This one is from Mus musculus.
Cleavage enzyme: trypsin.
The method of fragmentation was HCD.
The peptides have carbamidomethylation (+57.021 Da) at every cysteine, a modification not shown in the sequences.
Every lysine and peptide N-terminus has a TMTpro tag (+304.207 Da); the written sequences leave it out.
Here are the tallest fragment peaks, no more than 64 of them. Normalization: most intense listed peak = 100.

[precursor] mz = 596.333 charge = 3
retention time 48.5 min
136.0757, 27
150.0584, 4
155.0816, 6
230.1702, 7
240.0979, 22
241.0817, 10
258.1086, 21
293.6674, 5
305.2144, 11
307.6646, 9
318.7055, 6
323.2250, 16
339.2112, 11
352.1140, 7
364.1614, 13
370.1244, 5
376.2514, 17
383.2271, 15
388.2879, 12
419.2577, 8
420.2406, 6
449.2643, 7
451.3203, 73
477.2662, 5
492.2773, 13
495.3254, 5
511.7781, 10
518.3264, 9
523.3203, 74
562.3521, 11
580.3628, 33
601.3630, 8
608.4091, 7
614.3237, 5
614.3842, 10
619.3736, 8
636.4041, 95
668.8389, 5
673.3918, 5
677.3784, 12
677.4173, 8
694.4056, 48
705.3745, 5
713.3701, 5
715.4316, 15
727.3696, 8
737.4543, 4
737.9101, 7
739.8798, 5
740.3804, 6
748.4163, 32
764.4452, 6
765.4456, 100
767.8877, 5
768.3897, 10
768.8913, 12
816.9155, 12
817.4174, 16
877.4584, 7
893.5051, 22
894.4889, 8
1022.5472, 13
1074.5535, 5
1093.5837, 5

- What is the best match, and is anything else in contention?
  1. AFIEQEANEK | very strong

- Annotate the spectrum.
  240.0979: internal EQ-H2O
258.1086: internal EQ
305.2144: cleaved tag
376.2514: b1+
383.2271: y4++
451.3203: y1+
495.3254: a2+
511.7781: y6++
523.3203: b2+
562.3521: y2-H2O+
580.3628: y2+
608.4091: a3+
636.4041: b3+
677.3784: y3-NH3+
694.4056: y3+
737.4543: a4+
748.4163: y4-NH3+
765.4456: b4+
877.4584: y5-NH3+
893.5051: b5+
894.4889: y5+
1022.5472: b6+
1093.5837: b7+

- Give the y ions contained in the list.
  y1, y2, y3, y4, y5 and y6.

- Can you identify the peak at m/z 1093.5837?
  The annotation at m/z 1093.5837 is b7+, which stands for the first 7 residues (AFIEQEA), charge 1+.

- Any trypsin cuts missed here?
  Zero missed sites.